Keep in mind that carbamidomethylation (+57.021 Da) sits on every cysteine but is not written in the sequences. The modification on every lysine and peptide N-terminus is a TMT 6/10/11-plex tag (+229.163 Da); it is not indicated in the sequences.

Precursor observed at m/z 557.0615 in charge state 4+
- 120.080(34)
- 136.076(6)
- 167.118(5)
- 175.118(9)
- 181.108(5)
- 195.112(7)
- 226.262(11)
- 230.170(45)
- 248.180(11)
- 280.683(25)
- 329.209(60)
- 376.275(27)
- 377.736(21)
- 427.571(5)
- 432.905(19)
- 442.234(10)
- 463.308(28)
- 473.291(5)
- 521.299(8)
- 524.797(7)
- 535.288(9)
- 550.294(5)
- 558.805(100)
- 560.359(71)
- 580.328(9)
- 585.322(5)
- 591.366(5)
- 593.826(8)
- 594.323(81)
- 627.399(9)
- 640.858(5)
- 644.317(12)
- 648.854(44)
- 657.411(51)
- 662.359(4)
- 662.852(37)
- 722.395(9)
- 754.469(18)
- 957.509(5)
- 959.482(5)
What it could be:
1. GNQDKDAHFPPPSK, very high
PTMs: only the fixed ones | Backbone bonds with an ion: 9 of 13 | From protein: OCIA domain-containing protein 2 (OCIAD2, Q56VL3) | Order not fixed by the main ion series: G1-D4, K5-D6
Peak identities: {"120.08": "F immonium", "167.12": "PP-28 internal", "195.11": "PP internal", "230.17": "tag ion", "280.68": "y3^2", "329.21": "y4^2", "376.28": "y1", "377.74": "y5^2", "442.23": "b8^3", "463.31": "y2", "473.29": "DK internal", "550.29": "b6-17^2", "558.81": "b6^2", "560.36": "y3", "585.32": "b7-18^2", "594.32": "b7^2", "644.32": "b4", "657.41": "y4", "662.85": "b8^2", "754.47": "y5"}

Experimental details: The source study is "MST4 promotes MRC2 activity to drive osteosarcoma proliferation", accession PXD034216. The sample derives from Homo sapiens. Sample details: strain: SaOS-2; material: osteosarcoma cells; tmt mix: MST4 overexpression and empty vector control, three replicates each. Protease for the digest: trypsin. Acquisition details: instrument Orbitrap Fusion, fragmentation HCD.